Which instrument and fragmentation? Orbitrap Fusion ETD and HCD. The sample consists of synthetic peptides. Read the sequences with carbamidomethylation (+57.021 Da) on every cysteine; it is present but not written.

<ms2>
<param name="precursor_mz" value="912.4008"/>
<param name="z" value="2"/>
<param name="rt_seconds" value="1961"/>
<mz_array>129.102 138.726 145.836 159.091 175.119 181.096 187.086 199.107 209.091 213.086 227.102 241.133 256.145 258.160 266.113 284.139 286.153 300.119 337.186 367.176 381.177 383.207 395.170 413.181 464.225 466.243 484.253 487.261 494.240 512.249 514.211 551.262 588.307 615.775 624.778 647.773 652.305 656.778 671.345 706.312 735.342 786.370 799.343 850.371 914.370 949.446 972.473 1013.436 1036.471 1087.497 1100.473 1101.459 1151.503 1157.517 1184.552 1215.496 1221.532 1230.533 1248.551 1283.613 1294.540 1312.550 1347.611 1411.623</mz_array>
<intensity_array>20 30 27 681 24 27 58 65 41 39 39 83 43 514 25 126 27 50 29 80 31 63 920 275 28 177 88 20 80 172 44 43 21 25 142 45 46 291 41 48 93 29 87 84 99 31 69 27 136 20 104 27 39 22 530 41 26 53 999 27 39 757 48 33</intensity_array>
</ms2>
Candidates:
1) EPWVPDSVDM(+15.99)TSAM(+15.99)AR	near certain
PTMs: oxidation on M10 and oxidation on M14 | Chemical formula: C76H118N20O28S2 | Theoretical neutral mass: 1822.7866 Da | Residues whose order the peaks leave open: E1-P2, A13-A15
Fragment assignments:
159.091  imm W
175.119  y1
199.107  a2
209.091  b2-H2O
213.086  internal PD
227.102  b2
256.145  internal PW-CO
258.160  internal WV-CO
284.139  internal PW
286.153  internal WV
300.119  internal PDS
383.207  internal PWV
395.170  b3-H2O
413.181  b3
464.225  y4
484.253  a4
487.261  y5-CH4SO
494.240  b4-H2O
512.249  b4
514.211  internal PDSVD
551.262  y5
588.307  y6-CH4SO
624.778  y12-CH4SO^2+
647.773  y12-H2O^2+
652.305  y6
656.778  y12^2+
706.312  y13^2+
735.342  y7-CH4SO
799.343  y7
850.371  y8-CH4SO
914.370  y8
949.446  y9-CH4SO
1013.436  y9
1036.471  y10-CH4SO
1100.473  y10
1101.459  y10 isotope
1151.503  y11-CH4SO
1215.496  y11
1248.551  y12-CH4SO
1294.540  y12-H2O
1312.550  y12
1347.611  y13-CH4SO
1411.623  y13